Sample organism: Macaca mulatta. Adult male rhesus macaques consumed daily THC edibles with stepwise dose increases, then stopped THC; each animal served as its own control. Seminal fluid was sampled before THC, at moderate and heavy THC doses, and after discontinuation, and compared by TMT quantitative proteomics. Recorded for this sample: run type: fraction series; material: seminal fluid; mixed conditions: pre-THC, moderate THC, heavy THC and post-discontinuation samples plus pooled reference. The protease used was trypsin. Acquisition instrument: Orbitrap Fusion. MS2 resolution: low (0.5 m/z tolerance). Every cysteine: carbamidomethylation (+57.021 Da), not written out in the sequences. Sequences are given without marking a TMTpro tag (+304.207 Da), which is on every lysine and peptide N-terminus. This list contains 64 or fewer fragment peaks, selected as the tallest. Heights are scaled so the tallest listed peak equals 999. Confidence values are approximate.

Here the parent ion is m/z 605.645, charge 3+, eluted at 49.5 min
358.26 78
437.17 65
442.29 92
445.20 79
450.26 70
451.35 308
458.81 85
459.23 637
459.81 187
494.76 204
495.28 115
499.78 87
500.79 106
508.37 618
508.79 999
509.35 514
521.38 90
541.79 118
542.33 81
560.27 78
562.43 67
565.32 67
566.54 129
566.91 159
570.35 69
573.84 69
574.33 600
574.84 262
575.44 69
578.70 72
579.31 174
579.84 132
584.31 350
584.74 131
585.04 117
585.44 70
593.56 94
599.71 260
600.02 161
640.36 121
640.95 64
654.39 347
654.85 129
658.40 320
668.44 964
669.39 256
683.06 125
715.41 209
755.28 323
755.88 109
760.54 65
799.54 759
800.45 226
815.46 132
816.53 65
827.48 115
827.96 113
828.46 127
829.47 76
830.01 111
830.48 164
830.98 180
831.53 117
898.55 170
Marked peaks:
y1 +K: 451.35
y2 +G: 508.37
y3 +C: 668.44
y4 +M: 799.54
y5 +V: 898.55
y7++ +GW(ox): 579.31
b2 +SE: 521.38
b3 +H: 658.40
b4 +G: 715.41
b4++: 358.26
b5++ +W(ox): 459.23
b6++ +V: 508.79
b7++ +M: 574.33
b8++ +C: 654.39
b9++ +G: 683.06
b3-H2O: 640.36
b7-H2O++: 565.32
precursor-H2O+++: 599.71
y3 isotope: 669.39
y4 isotope: 800.45
Candidates: {"SEHGW(ox)VMCGK": "60%", "SEHGWVM(ox)CGK": "40%"}
The fragments leave the site open.
From protein: Uncharacterized protein (EGK_02550, G7N566); Taxon: Macaca mulatta; Measured neutral mass: 1813.913 Da